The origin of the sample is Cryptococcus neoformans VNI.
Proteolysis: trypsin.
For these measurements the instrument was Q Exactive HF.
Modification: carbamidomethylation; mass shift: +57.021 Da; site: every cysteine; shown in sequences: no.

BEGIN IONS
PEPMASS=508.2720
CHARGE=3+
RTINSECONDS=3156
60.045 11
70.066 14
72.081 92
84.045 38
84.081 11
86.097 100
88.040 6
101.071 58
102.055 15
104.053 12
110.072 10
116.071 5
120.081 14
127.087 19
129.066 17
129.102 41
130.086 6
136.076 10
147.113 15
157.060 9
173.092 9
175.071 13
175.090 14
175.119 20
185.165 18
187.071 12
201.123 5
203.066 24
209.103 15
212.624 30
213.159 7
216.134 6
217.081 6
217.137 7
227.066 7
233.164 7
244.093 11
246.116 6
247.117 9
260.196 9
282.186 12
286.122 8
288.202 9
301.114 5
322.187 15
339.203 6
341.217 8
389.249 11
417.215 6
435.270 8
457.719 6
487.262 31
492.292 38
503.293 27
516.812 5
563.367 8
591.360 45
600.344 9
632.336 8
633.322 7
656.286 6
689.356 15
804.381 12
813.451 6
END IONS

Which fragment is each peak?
{"175.119": "y1", "288.202": "y2", "389.249": "y3", "503.293": "y4", "632.336": "y5", "689.356": "y6", "804.381": "y7", "209.103": "b2", "322.187": "b3", "435.270": "b4", "492.292": "b5", "591.360": "b6", "457.719": "y8-H2O^2", "563.367": "a6", "187.071": "internal GE", "244.093": "internal QD", "301.114": "internal QDG", "72.081": "V immonium", "84.045": "E-H2O immonium", "86.097": "L/I immonium", "88.040": "D immonium", "101.071": "Q immonium", "102.055": "E immonium", "110.072": "H immonium"}

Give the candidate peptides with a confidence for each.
{"AHILGVQDGENTLR": "secure"}